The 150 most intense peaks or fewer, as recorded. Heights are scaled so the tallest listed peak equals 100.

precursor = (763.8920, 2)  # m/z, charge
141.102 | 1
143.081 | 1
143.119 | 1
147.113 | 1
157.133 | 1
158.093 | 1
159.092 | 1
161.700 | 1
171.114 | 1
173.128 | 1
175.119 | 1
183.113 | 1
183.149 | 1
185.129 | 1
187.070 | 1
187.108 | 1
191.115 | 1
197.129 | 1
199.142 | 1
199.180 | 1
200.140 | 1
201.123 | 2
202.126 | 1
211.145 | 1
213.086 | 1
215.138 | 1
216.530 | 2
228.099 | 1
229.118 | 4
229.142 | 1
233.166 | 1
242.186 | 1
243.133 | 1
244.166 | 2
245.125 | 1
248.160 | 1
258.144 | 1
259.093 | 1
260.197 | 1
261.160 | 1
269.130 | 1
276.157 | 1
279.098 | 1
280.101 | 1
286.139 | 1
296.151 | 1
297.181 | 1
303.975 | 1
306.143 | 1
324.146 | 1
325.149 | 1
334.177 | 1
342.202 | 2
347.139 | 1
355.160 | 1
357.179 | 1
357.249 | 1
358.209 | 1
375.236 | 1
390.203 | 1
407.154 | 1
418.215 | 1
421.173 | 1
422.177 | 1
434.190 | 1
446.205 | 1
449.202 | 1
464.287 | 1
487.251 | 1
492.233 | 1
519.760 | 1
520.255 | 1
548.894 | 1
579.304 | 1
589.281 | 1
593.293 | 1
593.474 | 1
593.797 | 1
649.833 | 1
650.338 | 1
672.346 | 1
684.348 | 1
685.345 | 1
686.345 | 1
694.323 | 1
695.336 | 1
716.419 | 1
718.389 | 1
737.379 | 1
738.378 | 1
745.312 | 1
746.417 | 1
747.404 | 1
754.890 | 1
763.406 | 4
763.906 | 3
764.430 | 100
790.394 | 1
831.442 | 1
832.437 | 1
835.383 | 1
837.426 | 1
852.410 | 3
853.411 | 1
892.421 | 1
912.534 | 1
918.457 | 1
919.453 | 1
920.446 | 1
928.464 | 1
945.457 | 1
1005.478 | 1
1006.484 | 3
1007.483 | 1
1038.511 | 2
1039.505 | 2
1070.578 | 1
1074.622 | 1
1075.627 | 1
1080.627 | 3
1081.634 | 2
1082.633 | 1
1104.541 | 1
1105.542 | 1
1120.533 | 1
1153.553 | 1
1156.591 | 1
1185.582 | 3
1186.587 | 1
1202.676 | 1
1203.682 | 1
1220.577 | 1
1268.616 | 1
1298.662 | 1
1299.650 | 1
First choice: DLLFK(cm)DSADGFLK
P(correct): 0.75
Alternative assignments: other (0.25)
Fragment assignments:
  229.118 b2
  852.410 y8
  1185.582 y10
  201.123 a2
  1038.511 y9
  342.202 b3
  1039.505 y9 isotope
  1186.587 y10 isotope
  464.287 y4
  649.833 y11 2+
  737.379 y7
  650.338 y11 2+ isotope
  147.113 y1
  593.293 y10 2+
  519.760 y9 2+
  853.411 y8 isotope
  593.797 y10 2+ isotope
  260.197 y2
  754.890 parent-H2O 2+
  1298.662 y11
  790.394 b6
  449.202 int(FK(cm)D)
  835.383 y8-NH3
  738.378 y7 isotope
  202.126 a2 isotope
  242.186 y2-H2O

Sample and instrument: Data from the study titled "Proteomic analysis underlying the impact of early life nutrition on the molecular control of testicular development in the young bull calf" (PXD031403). Sample from Bos taurus. Conditions of this sample: material: testes parenchyma. Digest: trypsin. Instrument: Q Exactive, HCD.